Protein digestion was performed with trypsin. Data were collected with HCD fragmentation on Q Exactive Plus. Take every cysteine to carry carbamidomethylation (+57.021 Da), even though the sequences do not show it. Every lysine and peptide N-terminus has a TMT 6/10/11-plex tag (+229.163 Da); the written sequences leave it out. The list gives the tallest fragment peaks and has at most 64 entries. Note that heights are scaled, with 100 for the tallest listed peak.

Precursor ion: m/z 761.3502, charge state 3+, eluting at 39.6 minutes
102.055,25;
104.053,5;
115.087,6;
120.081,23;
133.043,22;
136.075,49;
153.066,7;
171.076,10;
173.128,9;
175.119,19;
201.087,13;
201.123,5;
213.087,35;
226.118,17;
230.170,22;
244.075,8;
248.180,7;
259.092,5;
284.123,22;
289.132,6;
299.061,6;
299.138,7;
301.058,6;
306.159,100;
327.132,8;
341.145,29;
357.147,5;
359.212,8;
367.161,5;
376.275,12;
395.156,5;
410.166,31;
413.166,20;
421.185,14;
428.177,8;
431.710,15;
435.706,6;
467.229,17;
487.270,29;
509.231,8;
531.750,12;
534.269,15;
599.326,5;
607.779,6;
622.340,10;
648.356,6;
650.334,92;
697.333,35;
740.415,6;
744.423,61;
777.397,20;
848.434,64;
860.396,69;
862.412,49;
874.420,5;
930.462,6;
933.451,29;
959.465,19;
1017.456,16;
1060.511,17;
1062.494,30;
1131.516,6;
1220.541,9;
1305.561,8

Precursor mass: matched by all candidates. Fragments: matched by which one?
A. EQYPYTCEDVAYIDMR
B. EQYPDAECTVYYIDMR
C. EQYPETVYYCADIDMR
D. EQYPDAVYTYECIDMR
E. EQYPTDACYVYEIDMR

Answer: B, EQYPDAECTVYYIDMR. Matching b and y ions: 8 for A, 15 for B, 8 for C, 9 for D and 8 for E.

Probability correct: 99%
Annotation: 102.06 [imm E], 104.05 [imm M], 133.04 [imm C(cam)], 136.08 [imm Y], 173.13 [internal TV-CO], 175.12 [y1], 201.09 [internal AE], 201.12 [internal TV], 213.09 [internal PD], 230.17 [tag ion], 284.12 [internal PDA], 289.13 [y2-NH3], 299.14 [internal YY-CO], 306.16 [y2], 327.13 [internal YY], 359.21 [b1], 413.17 [internal PDAE], 421.19 [y3], 487.27 [b2], 534.27 [y4], 622.34 [a3], 650.33 [b3], 697.33 [y5], 860.40 [y6], 862.41 [b5], 933.45 [b6], 959.47 [y7], 1060.51 [y8], 1062.49 [b7], 1220.54 [y9], 1305.56 [b9-H2O]